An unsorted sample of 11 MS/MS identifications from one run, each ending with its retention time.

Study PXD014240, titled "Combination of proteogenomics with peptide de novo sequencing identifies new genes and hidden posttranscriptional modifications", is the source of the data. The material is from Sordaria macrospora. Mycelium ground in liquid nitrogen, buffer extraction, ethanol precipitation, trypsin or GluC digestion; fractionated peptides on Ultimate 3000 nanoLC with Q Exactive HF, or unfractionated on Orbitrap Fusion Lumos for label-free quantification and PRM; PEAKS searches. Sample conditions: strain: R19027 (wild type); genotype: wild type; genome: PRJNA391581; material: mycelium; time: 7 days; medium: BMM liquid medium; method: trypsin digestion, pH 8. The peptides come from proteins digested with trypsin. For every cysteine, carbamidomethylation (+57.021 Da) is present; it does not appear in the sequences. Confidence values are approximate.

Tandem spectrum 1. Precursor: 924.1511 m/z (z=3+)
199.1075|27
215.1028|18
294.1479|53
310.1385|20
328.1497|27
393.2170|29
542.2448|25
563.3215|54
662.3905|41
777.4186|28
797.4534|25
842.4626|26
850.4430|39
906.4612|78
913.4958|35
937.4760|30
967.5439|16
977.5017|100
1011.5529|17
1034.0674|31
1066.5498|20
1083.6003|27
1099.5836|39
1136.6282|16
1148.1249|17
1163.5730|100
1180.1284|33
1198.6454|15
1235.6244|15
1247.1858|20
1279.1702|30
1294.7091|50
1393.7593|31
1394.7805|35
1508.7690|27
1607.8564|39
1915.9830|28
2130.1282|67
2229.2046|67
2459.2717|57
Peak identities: 294.1479 = y2, 393.2170 = y3, 563.3215 = y5, 662.3905 = y6, 777.4186 = y7, 906.4612 = y8, 977.5017 = y9, 1163.5730 = y10, 1915.9830 = y17, 2130.1282 = y19, 2229.2046 = y20, 2459.2717 = y22, 215.1028 = b2, 542.2448 = b5, 1011.5529 = b9, 1607.8564 = b15, 842.4626 = y8-CH4SO, 913.4958 = y9-CH4SO, 1099.5836 = y10-CH4SO, 1198.6454 = y11-CH4SO, 199.1075 = internal PT, 310.1385 = internal PTE-H2O, 328.1497 = internal PTE
Likeliest peptide: VDPTEVTIRPLETGVWAEDVGLVM(ox)K (near certain, 99%)
Eluted at 83.8 min

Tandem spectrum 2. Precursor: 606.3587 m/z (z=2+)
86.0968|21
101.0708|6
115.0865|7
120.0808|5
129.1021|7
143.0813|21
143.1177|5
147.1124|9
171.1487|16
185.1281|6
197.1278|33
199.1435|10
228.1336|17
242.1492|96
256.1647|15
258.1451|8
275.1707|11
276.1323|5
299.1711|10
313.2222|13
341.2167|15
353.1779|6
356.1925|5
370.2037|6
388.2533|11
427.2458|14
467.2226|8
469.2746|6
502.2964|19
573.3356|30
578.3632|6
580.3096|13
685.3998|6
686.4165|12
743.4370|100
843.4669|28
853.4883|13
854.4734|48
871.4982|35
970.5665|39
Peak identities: 147.1124 = y1, 275.1707 = y2, 388.2533 = y3, 502.2964 = y4, 573.3356 = y5, 686.4165 = y6, 743.4370 = y7, 871.4982 = y8, 970.5665 = y9, 143.0813 = b2, 242.1492 = b3, 341.2167 = b4, 469.2746 = b5, 129.1021 = y1-H2O, 258.1451 = y2-NH3, 854.4734 = y8-NH3, 115.0865 = a2, 313.2222 = a4, 171.1487 = internal VV-CO, 185.1281 = internal IA, 199.1435 = internal VV, 228.1336 = internal VQ, 299.1711 = internal QGI, 356.1925 = internal NLQ, 86.0968 = imm(L/I), 101.0708 = imm(Q)
Likeliest peptide: AAVVQGIANLQK (near certain, 99%)
Eluted at 38.4 min

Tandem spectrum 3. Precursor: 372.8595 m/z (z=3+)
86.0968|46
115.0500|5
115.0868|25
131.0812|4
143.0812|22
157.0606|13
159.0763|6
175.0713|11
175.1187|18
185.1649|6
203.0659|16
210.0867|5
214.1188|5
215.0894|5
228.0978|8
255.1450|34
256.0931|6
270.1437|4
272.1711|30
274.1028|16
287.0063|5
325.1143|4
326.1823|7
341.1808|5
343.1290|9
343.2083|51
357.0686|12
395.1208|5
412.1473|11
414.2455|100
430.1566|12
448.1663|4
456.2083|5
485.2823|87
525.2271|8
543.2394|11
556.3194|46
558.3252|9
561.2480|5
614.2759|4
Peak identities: 175.1187 = y1, 272.1711 = y2, 343.2083 = y3, 414.2455 = y4, 485.2823 = y5, 556.3194 = y6, 203.0659 = b2, 274.1028 = b3, 448.1663 = b5, 561.2480 = b6, 255.1450 = y2-NH3, 326.1823 = y3-NH3, 256.0931 = b3-H2O, 430.1566 = b5-H2O, 543.2394 = b6-H2O, 614.2759 = b7-H2O, 175.0713 = a2, 115.0868 = internal AA-CO, 131.0812 = internal AS-CO, 143.0812 = internal AA, 159.0763 = internal AS, 214.1188 = internal AAA, 86.0968 = imm(L/I)
Likeliest peptide: SDASSLAAAAPR (near certain, 99%)
Eluted at 24.2 min

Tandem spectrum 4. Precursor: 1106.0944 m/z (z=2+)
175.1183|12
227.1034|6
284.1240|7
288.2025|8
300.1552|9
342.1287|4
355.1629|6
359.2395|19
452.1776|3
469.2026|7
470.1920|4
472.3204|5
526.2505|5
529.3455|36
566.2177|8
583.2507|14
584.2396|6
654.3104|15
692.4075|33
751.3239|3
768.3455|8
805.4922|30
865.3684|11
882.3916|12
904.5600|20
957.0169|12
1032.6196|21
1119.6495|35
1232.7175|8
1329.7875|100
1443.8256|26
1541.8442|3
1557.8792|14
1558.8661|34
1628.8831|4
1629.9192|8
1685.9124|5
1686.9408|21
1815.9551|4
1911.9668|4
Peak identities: 175.1183 = y1, 288.2025 = y2, 359.2395 = y3, 472.3204 = y4, 529.3455 = y5, 692.4075 = y6, 805.4922 = y7, 904.5600 = y8, 1032.6196 = y9, 1119.6495 = y10, 1329.7875 = y12, 1443.8256 = y13, 1557.8792 = y14, 1685.9124 = y16, 300.1552 = b3, 526.2505 = b5, 654.3104 = b7, 768.3455 = b8, 882.3916 = b9, 751.3239 = b8-NH3, 865.3684 = b9-NH3, 227.1034 = internal PE, 284.1240 = internal ADP, 342.1287 = internal DPE, 355.1629 = internal PEGA, 469.2026 = internal PEGAN
Likeliest peptide: LADPEGANNPLSQVLYGLALR (near certain, 99%)
Eluted at 103.4 min

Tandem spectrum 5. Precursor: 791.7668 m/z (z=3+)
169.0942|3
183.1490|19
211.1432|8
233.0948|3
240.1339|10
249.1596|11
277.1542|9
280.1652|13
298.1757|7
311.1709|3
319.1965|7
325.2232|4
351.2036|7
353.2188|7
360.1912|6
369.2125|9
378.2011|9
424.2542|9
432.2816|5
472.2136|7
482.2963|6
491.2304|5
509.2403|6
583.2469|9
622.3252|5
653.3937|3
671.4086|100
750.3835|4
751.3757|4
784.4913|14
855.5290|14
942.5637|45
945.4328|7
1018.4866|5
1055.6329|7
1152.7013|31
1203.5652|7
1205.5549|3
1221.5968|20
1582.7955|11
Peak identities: 319.1965 = y3, 432.2816 = y4, 671.4086 = y7, 784.4913 = y8, 855.5290 = y9, 942.5637 = y10, 1055.6329 = y11, 1152.7013 = y12, 277.1542 = b2, 378.2011 = b3, 509.2403 = b4, 622.3252 = b5, 750.3835 = b6, 1221.5968 = b12, 653.3937 = y7-H2O, 360.1912 = b3-H2O, 491.2304 = b4-H2O, 249.1596 = a2, 183.1490 = internal PI-CO, 211.1432 = internal PI, 233.0948 = internal TM, 240.1339 = internal PAA, 280.1652 = internal PIS-H2O, 298.1757 = internal PIS, 353.2188 = internal AIPA, 369.2125 = internal APIS, 424.2542 = internal PAAIA, 482.2963 = internal PISAI
Likeliest peptide: LYTMIQGGTANAPISAIPAAIATK (near certain, 99%)
Eluted at 79.7 min

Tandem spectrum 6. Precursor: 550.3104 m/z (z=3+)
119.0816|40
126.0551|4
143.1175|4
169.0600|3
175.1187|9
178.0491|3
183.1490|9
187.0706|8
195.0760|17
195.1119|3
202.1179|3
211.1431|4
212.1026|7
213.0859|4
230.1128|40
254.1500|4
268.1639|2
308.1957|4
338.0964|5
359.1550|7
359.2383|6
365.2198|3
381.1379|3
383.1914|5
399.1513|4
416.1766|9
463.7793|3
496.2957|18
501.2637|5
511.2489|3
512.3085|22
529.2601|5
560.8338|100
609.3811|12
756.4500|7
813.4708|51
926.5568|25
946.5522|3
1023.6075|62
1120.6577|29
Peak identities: 175.1187 = y1, 359.2383 = y3, 496.2957 = y4, 609.3811 = y5, 756.4500 = y6, 813.4708 = y7, 926.5568 = y8, 463.7793 = y8²⁺, 1023.6075 = y9, 512.3085 = y9²⁺, 1120.6577 = y10, 560.8338 = y10²⁺, 230.1128 = b2, 359.1550 = b3, 416.1766 = b4, 529.2601 = b5, 212.1026 = b2-H2O, 213.0859 = b2-NH3, 399.1513 = b4-NH3, 511.2489 = b5-H2O, 202.1179 = a2, 501.2637 = a5, 169.0600 = internal EG-H2O, 183.1490 = internal IP-CO, 187.0706 = internal EG, 195.1119 = internal PP, 211.1431 = internal IP, 268.1639 = internal GIP, 308.1957 = internal IPP, 365.2198 = internal GIPP
Likeliest peptide: TQEGIPPLGFLHALR (near certain, 99%)
Eluted at 70.9 min

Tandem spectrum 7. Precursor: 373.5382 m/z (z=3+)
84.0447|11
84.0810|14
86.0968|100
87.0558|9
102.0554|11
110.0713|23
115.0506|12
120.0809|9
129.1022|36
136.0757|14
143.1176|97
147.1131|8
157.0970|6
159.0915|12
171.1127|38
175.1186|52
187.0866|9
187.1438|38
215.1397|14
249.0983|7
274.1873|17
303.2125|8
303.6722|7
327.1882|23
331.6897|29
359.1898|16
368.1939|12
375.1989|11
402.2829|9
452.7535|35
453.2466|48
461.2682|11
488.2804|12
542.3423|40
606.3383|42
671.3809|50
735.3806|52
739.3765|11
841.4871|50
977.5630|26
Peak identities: 175.1186 = y1, 303.2125 = y2, 402.2829 = y3, 606.3383 = y5, 303.6722 = y5²⁺, 735.3806 = y6, 368.1939 = y6²⁺, 453.2466 = y8²⁺, 115.0506 = b2, 542.3423 = y5-CH4SO, 671.3809 = y6-CH4SO, 359.1898 = y6-H2O²⁺, 841.4871 = y8-CH4SO, 87.0558 = a2, 84.0447 = imm(E-H2O), 84.0810 = imm(K-NH3), 86.0968 = imm(L/I), 102.0554 = imm(E)
Likeliest peptide: GGVGLEGM(ox)VKR (near certain, 99%)
Eluted at 19.8 min

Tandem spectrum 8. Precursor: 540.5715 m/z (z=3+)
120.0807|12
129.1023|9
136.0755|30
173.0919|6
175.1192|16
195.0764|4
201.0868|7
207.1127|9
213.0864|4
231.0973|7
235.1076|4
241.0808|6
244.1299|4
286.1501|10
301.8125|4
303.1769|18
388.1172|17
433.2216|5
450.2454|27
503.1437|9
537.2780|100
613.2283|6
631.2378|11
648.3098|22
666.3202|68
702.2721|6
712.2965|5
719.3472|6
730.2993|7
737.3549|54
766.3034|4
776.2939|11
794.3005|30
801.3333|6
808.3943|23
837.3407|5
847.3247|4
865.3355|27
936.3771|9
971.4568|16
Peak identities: 175.1192 = y1, 303.1769 = y2, 450.2454 = y3, 537.2780 = y4, 666.3202 = y5, 737.3549 = y6, 808.3943 = y7, 971.4568 = y8, 286.1501 = y2-NH3, 433.2216 = y3-NH3, 648.3098 = y5-H2O, 719.3472 = y6-H2O, 241.0808 = b2-H2O, 388.1172 = b3-H2O, 503.1437 = b4-H2O, 631.2378 = b5-H2O, 794.3005 = b6-H2O, 865.3355 = b7-H2O, 936.3771 = b8-H2O, 231.0973 = a2, 173.0919 = internal AE-CO, 201.0868 = internal AE, 207.1127 = internal YA-CO, 235.1076 = internal YA, 244.1299 = internal DK, 120.0807 = imm(F), 136.0755 = imm(Y)
Likeliest peptide: EEM(ox)DKYAAESFQR (near certain, 99%)
Eluted at 18.7 min

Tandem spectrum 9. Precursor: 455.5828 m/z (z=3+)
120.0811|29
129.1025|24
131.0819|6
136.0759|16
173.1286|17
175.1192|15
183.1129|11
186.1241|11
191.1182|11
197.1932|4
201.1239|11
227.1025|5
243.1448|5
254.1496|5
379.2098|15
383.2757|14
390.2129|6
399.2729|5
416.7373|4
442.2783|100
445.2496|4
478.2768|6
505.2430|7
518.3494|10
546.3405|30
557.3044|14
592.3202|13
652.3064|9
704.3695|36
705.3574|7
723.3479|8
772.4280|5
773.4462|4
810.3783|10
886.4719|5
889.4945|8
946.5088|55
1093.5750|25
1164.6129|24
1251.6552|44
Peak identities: 175.1192 = y1, 442.2783 = y4, 557.3044 = y5, 704.3695 = y6, 416.7373 = y7²⁺, 889.4945 = y8, 445.2496 = y8²⁺, 946.5088 = y9, 1093.5750 = y10, 1164.6129 = y11, 1251.6552 = y12, 201.1239 = b2, 183.1129 = b2-H2O, 254.1496 = b3-H2O, 173.1286 = a2, 186.1241 = internal GK, 243.1448 = internal GGK, 390.2129 = internal FGGK, 120.0811 = imm(F)
Likeliest peptide: ISAFGGKFDPVAR (near certain, 99%)
Further peaks fit a co-eluting peptide: RLLYPENVGFR, 3+, precursor 455.25. Ions: 379.2098 = y3, 383.2757 = b3, 478.2768 = y4, 546.3405 = b4, 592.3202 = y5
Eluted at 41.4 min

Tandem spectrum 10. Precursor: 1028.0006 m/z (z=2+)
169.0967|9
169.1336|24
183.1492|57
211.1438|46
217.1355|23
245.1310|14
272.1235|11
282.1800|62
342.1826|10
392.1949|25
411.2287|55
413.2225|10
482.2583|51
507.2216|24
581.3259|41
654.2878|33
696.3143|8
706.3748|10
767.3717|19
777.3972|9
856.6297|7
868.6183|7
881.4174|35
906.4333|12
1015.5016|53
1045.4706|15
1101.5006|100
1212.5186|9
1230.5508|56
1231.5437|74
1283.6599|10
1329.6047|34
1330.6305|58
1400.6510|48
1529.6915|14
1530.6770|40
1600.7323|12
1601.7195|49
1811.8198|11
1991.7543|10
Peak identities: 392.1949 = y3, 507.2216 = y4, 654.2878 = y5, 767.3717 = y6, 881.4174 = y7, 1101.5006 = y9, 1230.5508 = y10, 1329.6047 = y11, 1400.6510 = y12, 1529.6915 = y13, 1600.7323 = y14, 245.1310 = b2, 342.1826 = b3, 1212.5186 = y10-H2O, 217.1355 = a2, 272.1235 = internal AEA, 282.1800 = internal PLA, 413.2225 = internal MPLA, 482.2583 = internal PLAEA, 581.3259 = internal PLAEAV, 1231.5437 = y10 iso1
Likeliest peptide: IMPLAEAVEGYNLFDNMK (near certain, 99%)
Eluted at 94.2 min

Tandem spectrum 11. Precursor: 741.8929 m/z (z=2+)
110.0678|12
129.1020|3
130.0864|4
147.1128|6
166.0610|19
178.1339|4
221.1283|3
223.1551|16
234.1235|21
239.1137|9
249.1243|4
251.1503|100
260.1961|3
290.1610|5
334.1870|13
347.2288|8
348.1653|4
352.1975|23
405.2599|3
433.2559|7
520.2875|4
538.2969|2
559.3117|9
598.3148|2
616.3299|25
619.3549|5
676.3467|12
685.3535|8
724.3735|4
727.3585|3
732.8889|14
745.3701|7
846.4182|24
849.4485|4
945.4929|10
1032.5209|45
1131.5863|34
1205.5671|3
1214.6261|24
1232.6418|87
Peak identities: 147.1128 = y1, 260.1961 = y2, 347.2288 = y3, 559.3117 = y5, 616.3299 = y6, 745.3701 = y7, 846.4182 = y8, 945.4929 = y9, 1032.5209 = y10, 1131.5863 = y11, 1232.6418 = y12, 685.3535 = y13²⁺, 251.1503 = b2, 352.1975 = b3, 538.2969 = b5, 129.1020 = y1-H2O, 130.0864 = y1-NH3, 598.3148 = y6-H2O, 727.3585 = y7-H2O, 1214.6261 = y12-H2O, 676.3467 = y13-H2O²⁺, 334.1870 = b3-H2O, 433.2559 = b4-H2O, 520.2875 = b5-H2O, 619.3549 = b6-H2O, 849.4485 = b8-H2O, 1205.5671 = b12-H2O, 223.1551 = a2, 732.8889 = prec-H2O²⁺, 239.1137 = internal HT
Likeliest peptide: LHTVSVTEGPDSLK (near certain, 99%)
Eluted at 29.0 min